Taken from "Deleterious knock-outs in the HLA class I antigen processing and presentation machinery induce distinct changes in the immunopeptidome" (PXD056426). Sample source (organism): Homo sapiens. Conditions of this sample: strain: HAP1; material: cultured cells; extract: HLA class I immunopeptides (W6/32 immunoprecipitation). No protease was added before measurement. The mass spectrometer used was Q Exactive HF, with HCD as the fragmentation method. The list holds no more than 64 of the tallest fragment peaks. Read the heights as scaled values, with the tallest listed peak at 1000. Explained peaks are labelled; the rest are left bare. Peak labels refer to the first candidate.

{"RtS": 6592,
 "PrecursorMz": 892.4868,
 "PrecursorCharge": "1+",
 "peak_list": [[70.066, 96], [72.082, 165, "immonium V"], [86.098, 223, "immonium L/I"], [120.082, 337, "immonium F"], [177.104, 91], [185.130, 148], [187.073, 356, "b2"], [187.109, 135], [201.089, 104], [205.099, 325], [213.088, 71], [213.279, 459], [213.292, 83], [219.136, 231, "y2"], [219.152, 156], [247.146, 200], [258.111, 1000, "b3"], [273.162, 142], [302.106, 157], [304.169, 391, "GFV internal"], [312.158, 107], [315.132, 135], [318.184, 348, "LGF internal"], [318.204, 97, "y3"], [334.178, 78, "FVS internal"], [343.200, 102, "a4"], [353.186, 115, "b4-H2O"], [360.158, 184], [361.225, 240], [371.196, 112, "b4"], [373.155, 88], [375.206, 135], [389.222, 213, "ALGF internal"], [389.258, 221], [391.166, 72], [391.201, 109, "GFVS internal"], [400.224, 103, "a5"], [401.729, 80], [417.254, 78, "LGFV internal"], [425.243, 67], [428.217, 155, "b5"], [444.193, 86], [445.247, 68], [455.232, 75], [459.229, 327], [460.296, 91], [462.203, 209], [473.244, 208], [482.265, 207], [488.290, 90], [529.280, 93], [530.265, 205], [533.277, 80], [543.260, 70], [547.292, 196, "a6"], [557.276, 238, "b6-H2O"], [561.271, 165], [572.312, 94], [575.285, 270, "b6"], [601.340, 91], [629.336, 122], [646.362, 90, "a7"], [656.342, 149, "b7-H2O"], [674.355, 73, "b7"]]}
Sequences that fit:
* GEALGFVSL | very high, 99%
Elemental formula: C41H65N9O13
Precursor mass error: +10.5 ppm
Matched intensity: 48%
Cleavages seen: 6 of 8
Taxon: Homo sapiens